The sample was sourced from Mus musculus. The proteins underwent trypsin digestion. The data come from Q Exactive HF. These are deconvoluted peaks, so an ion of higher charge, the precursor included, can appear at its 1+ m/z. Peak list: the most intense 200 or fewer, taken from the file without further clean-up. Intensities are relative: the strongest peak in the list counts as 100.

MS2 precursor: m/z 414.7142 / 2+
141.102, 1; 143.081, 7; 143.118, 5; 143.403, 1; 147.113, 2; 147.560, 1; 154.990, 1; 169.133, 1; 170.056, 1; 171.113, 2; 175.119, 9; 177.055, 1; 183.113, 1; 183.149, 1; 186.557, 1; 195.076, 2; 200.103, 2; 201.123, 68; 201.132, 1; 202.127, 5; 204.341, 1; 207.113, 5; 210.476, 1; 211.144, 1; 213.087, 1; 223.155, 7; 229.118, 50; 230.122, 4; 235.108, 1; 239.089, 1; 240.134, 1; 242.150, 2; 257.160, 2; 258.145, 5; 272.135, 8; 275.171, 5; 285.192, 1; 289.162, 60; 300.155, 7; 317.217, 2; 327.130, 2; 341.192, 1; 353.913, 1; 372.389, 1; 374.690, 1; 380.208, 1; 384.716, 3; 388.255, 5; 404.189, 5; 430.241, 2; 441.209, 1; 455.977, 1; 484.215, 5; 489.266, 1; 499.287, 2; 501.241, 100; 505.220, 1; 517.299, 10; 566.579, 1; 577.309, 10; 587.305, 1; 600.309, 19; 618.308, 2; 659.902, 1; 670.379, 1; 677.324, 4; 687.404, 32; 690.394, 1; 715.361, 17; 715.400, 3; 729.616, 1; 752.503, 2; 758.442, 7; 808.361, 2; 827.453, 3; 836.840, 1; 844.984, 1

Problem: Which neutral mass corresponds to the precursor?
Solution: 827.414 Da, calculated as (m/z − 1.00728) × 2.

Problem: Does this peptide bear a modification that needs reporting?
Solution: No.

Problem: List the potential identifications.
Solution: DLVPDNR
Assignment confidence: near certain, 99%

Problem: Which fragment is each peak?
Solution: y1 175.119, a2 201.123, a2 iso1 202.127, int(PD) 213.087, b2 229.118, b2 iso1 230.122, y2-NH3 272.135, y2 289.162, int(PDN) 327.130, y3 404.189, y4-NH3 484.215, y4 501.241, y5 600.309